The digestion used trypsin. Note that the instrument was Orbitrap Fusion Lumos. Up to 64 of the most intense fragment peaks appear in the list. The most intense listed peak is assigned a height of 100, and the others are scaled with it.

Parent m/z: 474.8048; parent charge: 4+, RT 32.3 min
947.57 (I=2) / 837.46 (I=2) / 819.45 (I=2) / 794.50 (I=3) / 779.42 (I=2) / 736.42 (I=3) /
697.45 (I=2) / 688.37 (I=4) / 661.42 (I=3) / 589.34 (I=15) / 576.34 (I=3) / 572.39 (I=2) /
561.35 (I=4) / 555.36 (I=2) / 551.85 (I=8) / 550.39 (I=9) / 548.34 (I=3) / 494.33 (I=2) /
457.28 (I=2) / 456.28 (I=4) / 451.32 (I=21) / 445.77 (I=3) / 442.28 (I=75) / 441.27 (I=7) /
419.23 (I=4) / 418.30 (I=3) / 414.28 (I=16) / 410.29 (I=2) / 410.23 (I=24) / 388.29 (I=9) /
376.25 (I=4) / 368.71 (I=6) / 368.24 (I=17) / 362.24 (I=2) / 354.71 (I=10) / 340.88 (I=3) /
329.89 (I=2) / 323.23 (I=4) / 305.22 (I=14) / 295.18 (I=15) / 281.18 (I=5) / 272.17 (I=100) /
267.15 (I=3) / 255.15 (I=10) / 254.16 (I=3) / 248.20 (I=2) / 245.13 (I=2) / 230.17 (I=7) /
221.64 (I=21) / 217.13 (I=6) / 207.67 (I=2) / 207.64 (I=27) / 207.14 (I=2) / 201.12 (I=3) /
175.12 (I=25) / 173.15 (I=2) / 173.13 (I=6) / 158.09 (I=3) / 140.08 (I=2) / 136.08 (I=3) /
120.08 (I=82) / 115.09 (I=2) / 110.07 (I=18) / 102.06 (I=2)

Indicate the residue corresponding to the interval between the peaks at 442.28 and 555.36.
Spacing 113.08 -> leucine or isoleucine (L/I), residue mass 113.08.

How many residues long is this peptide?
The peptide is 8 residues long.

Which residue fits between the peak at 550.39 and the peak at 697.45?
Taking the difference yields 147.06, in agreement with phenylalanine (F), residue mass 147.07.

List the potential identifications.
[+304.2071]-HLK[+304.2071]DPFVK[+304.2071]
Posterior probability: 0.99

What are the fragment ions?
F immonium (120.08), b1 (442.28), y1 (451.32), b1²⁺ (221.64), H immonium (110.07), b4³⁺ (368.24), a1 (414.28), cleaved tag (305.22), y2 (550.39), b4²⁺ (551.85), internal PF-CO (217.13), y4 (794.50), internal LK[+304.2071]D (661.42), y3 (697.45), internal PF (245.13), b2 (555.36), b3³⁺ (329.89), b3²⁺ (494.33)

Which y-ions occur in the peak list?
y1, y2, y3 and y4.

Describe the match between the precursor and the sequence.
Theoretical m/z 474.8026; mass error +4.6 ppm.